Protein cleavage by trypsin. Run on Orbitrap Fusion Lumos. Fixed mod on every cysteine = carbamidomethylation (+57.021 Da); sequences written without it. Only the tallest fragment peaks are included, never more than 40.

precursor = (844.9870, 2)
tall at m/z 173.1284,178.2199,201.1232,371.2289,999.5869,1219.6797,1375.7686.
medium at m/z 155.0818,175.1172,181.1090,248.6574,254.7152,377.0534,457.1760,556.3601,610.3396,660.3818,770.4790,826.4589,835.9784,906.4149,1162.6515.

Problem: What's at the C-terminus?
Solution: It is lysine (K).

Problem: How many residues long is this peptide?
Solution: Length: 16 residues.

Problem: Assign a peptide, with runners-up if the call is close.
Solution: SLIGVGYTQTLRPGVK
Posterior probability: 99%
Could also be: -

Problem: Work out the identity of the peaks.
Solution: 155.08 [internal PG]; 173.13 [a_2]; 201.12 [b_2]; 371.23 [b_4]; 556.36 [y_5]; 610.34 [y_11++]; 770.48 [y_7]; 835.98 [precursor-H2O++]; 999.59 [y_9]; 1162.65 [y_10]; 1219.68 [y_11]; 1375.77 [y_13]

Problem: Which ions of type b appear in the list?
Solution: b2 and b4.

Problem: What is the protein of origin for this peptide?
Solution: Non-selective voltage-gated ion channel VDAC2 (VDAC2, P45880), residues 252 to 267.

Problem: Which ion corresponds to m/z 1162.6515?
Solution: That's y_10 at m/z 1162.6515, in other words the last 10 residues (YTQTLRPGVK), charge 1+.